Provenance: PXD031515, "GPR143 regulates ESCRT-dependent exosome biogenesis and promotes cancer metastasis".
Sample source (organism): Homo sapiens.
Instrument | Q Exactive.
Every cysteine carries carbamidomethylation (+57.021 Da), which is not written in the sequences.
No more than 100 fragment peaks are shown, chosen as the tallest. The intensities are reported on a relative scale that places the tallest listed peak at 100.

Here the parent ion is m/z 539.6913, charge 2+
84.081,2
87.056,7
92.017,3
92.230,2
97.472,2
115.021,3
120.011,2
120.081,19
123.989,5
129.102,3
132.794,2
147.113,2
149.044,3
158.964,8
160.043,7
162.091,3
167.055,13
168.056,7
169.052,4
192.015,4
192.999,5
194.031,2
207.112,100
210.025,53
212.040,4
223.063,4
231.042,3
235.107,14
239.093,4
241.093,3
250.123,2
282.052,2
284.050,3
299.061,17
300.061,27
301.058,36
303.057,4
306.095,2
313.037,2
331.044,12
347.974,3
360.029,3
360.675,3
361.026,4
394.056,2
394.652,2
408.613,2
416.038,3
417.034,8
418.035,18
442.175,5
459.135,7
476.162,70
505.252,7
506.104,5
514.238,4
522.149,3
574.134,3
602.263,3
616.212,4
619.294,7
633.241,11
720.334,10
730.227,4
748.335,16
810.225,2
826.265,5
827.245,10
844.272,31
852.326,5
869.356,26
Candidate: no reliable match